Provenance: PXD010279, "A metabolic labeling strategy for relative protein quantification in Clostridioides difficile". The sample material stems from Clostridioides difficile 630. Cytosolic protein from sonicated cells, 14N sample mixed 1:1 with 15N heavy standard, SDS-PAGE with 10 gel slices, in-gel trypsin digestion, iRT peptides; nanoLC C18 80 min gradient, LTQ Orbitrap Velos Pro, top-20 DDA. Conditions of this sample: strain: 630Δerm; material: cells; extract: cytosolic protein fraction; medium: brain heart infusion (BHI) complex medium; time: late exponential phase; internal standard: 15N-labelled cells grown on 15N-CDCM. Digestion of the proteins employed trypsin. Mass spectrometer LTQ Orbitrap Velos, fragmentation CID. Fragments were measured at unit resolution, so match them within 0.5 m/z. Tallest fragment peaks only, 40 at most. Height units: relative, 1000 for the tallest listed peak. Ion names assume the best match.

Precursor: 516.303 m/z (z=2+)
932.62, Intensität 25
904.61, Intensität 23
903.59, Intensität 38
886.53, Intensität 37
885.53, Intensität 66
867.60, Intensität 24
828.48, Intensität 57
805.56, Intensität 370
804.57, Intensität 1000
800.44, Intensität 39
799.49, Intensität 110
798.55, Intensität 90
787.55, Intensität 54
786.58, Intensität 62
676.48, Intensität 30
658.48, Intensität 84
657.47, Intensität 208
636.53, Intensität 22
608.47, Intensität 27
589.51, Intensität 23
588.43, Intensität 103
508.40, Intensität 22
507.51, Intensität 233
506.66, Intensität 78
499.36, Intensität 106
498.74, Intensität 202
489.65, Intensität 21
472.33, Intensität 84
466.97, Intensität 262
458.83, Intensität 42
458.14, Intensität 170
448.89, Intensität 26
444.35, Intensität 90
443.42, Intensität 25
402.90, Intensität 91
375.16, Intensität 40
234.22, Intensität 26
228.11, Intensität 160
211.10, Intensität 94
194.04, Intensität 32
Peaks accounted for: 211.10 (b2-NH3) | 228.11 (b2) | 234.22 (y2) | 375.16 (b3) | 402.90 (y7(2+)) | 444.35 (y4) | 466.97 (y8(2+)) | 507.51 (parent-H2O(2+)) | 588.43 (b5) | 589.51 (b5 iso1) | 657.47 (y6) | 658.48 (y6 iso1) | 786.58 (y7-H2O) | 798.55 (b7) | 804.57 (y7) | 805.56 (y7 iso1) | 867.60 (b8-H2O) | 885.53 (b8) | 886.53 (b8 iso1) | 932.62 (y8)
Likeliest peptide: VQFGRPLSK
Match confidence: very strong
Lower-ranked matches: nothing close
Modifications: none | Elemental formula: C47H78N14O12 | Theoretical neutral mass: 1030.5924 Da | Matched intensity: 72% | Backbone bonds with an ion: 6 of 8 | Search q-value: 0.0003 | From protein: Butyryl-CoA dehydrogenase (bcd2, Q18AQ1) | Position in protein: 268-276 | Protein's organism: Clostridioides difficile | Measured neutral mass: 1030.591 Da